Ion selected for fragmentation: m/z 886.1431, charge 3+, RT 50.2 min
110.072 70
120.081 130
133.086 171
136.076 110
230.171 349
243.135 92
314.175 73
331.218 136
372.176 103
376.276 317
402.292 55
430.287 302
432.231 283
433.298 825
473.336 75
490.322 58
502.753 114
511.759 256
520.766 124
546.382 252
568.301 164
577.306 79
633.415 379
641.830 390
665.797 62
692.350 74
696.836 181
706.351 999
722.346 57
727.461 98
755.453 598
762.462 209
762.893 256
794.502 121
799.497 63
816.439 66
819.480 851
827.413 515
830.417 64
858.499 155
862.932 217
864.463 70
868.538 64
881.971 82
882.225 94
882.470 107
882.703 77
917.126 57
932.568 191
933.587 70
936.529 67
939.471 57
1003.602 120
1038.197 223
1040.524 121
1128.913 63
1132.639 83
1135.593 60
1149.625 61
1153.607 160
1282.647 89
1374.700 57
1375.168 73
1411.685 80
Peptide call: (+229.16)-VHEENTTIEELEALGESLGK(+229.16) (99%)
Mods: a TMT 6/10/11-plex tag on the N-terminus and a TMT 6/10/11-plex tag on K20
Formula: C109[13C]8H192N26[15N]2O41
Theoretical neutral mass: 2655.4009 Da
Matched intensity: 64%
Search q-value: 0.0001
Organism: Rattus norvegicus
Measured neutral mass: 2655.407 Da
Order not fixed by the main ion series: V1-T6
Annotated peaks:
110.072 70 imm(H)
120.081 130 ?
133.086 171 ?
136.076 110 ?
230.171 349 whole tag
243.135 92 IE internal
314.175 73 LEA internal
331.218 136 ?
372.176 103 IEE internal
376.276 317 y1
402.292 55 ?
430.287 302 ?
432.231 283 ?
433.298 825 y2
473.336 75 ?
490.322 58 ?
502.753 114 ?
511.759 256 b7-H2O++
520.766 124 b7++
546.382 252 y3
568.301 164 b8-H2O++
577.306 79 b8++
633.415 379 y4
641.830 390 b9++
665.797 62 ?
692.350 74 ?
696.836 181 ?
706.351 999 b10++
722.346 57 ?
727.461 98 ?
755.453 598 ?
762.462 209 y5
762.893 256 b11++
794.502 121 ?
799.497 63 ?
816.439 66 ?
819.480 851 y6
827.413 515 b12++
830.417 64 ?
858.499 155 ?
862.932 217 b13++
864.463 70 ?
868.538 64 ?
881.971 82 ?
882.225 94 ?
882.470 107 ?
882.703 77 ?
917.126 57 ?
932.568 191 y7
933.587 70 ?
936.529 67 ?
939.471 57 b6
1003.602 120 y8
1038.197 223 ?
1040.524 121 b7
1128.913 63 ?
1132.639 83 y9
1135.593 60 b8-H2O
1149.625 61 ?
1153.607 160 b8
1282.647 89 b9
1374.700 57 ?
1375.168 73 ?
1411.685 80 b10

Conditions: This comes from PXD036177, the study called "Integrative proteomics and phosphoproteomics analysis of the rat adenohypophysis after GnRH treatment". The origin of the sample is Rattus norvegicus. Recorded for this sample: material: adenohypophysis; multiplexed conditions: negative control and GnRH (gonadorelin) treated. The proteins underwent trypsin digestion. These are HCD spectra acquired on Q Exactive HF.